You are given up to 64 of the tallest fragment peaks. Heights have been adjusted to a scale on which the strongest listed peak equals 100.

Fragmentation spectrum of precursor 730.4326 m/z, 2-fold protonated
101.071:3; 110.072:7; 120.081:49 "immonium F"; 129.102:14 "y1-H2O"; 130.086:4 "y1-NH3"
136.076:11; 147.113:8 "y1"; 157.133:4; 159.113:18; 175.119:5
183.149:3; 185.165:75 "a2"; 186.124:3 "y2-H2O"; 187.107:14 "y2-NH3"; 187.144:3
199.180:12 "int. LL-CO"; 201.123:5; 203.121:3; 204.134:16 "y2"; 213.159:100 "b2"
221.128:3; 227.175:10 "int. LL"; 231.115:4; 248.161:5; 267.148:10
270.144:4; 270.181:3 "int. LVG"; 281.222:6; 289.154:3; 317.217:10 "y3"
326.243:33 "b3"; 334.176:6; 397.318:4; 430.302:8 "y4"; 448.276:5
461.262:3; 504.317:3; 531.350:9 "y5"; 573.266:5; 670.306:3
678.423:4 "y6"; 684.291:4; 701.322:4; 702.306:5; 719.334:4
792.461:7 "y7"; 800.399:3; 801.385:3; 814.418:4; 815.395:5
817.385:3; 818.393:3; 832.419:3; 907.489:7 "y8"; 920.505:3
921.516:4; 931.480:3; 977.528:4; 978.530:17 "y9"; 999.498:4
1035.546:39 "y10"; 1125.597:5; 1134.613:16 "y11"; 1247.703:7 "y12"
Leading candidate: VLLVGADNFTLLGK (very strong, 99%)
Modified residues: none; Calculated mass: 1458.8446 Da; Precursor error: +4.1 ppm; Share of listed intensity explained: 71%; Bond coverage: 12 of 13

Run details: Species sampled: Homo sapiens. Conditions of this sample: strain: VCaP; material: prostate cancer cell line. Protease: trypsin. Mass spectrometer Q Exactive Plus, fragmentation HCD.